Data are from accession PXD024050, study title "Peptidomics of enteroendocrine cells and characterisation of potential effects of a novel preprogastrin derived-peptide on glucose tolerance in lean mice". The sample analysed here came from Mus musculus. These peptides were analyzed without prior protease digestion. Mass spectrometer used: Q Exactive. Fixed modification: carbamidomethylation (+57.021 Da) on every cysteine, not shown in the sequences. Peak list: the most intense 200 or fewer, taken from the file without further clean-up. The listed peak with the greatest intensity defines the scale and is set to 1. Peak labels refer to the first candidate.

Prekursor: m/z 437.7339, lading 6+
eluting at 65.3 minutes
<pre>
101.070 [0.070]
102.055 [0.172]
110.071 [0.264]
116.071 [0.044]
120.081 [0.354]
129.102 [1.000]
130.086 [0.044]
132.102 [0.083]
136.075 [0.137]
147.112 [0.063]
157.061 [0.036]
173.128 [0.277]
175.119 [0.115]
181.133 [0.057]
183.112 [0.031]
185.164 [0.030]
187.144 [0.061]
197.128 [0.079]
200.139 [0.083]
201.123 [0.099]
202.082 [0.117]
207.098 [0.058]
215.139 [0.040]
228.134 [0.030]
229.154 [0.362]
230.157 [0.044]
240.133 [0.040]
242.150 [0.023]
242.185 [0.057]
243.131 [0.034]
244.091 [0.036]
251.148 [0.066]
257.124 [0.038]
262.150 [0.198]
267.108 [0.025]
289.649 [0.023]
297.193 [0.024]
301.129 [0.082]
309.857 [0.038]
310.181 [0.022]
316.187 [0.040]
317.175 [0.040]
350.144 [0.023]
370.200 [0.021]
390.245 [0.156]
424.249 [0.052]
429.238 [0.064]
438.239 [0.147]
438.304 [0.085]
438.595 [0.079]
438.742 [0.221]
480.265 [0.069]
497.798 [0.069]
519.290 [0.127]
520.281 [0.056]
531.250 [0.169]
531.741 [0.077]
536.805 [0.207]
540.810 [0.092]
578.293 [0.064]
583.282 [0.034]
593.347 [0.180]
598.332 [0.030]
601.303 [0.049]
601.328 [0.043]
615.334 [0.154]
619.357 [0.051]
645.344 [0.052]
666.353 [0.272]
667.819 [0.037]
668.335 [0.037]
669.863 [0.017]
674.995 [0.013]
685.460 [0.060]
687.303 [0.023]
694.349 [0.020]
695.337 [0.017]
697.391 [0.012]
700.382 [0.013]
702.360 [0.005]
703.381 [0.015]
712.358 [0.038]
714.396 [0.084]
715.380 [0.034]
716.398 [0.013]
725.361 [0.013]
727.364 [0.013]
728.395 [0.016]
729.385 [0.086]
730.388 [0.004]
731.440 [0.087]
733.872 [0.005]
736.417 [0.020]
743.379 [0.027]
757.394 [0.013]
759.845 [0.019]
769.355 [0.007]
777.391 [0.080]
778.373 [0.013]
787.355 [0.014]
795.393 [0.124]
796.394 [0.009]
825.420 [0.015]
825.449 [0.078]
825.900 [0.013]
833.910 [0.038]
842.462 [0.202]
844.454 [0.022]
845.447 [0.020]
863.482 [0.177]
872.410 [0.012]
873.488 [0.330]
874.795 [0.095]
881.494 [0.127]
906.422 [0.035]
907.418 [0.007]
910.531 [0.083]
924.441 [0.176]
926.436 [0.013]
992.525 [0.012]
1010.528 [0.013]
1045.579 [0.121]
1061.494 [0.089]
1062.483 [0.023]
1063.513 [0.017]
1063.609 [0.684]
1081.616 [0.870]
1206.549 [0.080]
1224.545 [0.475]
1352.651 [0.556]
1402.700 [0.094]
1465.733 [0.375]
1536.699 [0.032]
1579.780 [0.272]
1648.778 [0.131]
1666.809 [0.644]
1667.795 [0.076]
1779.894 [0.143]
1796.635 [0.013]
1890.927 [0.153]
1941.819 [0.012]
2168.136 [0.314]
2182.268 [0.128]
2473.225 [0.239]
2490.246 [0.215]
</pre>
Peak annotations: 175.119: y1 | 262.150: y2 | 390.245: y3 | 519.290: y4 | 666.353: y5 | 795.393: y6 | 924.441: y7 | 1061.494: y8 | 531.250: y8 2+ | 1352.651: y10 | 1465.733: y11 | 1579.780: y12 | 1666.809: y13 | 833.910: y13 2+ | 1779.894: y14 | 674.995: y16 3+ | 242.185: b2 | 842.462: b7 | 777.391: y6-H2O | 778.373: y6-NH3 | 906.422: y7-H2O | 1206.549: y9-H2O | 667.819: y10-H2O 2+ | 1890.927: y15-NH3 | 2490.246: y20-H2O | 697.391: b6-NH3 | 825.449: b7-NH3 | 173.128: int. IS-CO | 183.112: int. IS-H2O | 200.139: int. NI-CO | 201.123: int. IS | 202.082: int. SN | 228.134: int. NI | 242.150: int. QI | 244.091: int. QD | 267.108: int. HE | 301.129: int. YH | 101.070: Q immonium | 102.055: E immonium | 110.071: H immonium | 120.081: F immonium | 136.075: Y immonium | 796.394: y6 13C | 907.418: y7-H2O 13C
Call: IKKTQDQISNIKYHEEFEKSR
Conf.: 99%
Modifications: none | Calculated monoisotopic mass: 2620.3609 Da | Precursor error: -0.4 ppm | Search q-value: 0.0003 | Source protein: LIM and SH3 domain protein 1 (Lasp1, Q61792) | Observed mass: 2620.360 Da